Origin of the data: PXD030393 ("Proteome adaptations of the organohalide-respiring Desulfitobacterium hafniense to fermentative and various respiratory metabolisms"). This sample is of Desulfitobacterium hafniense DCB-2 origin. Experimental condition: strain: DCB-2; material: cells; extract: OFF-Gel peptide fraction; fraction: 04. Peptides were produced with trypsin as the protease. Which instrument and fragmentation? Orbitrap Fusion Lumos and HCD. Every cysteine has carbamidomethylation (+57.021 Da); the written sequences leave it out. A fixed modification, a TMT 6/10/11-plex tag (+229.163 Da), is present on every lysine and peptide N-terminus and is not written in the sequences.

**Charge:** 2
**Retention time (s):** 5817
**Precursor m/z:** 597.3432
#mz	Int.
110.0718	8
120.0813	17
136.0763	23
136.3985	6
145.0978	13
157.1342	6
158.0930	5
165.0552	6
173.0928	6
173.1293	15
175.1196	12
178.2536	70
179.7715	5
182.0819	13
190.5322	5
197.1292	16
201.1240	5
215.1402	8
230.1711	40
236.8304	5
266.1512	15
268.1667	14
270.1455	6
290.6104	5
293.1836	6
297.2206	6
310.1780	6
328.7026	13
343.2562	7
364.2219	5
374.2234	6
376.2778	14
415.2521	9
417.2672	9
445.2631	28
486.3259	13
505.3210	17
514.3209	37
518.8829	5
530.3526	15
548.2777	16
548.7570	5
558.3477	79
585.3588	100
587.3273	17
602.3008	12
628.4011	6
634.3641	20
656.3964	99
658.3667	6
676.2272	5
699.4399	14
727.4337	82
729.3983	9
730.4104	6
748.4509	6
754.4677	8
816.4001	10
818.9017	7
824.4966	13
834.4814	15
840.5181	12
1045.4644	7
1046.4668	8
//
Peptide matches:
- AGGVAAALTAY (confidence 0.99)
PTMs: only the fixed ones
Calculated monoisotopic mass: 1192.6655 Da
Mass error: +5.3 ppm
Share of listed intensity explained: 41%
Protein's organism: Desulfitobacterium hafniense
Neutral mass: 1192.672 Da
Order taken from the database: A1-G3, T9-A10
Peaks accounted for: 136.0763 Y immonium, 182.0819 y1, 230.1711 tag ion, 415.2521 b3, 486.3259 a4, 514.3209 b4, 585.3588 b5, 628.4011 a6, 656.3964 b6, 699.4399 a7, 727.4337 b7, 840.5181 b8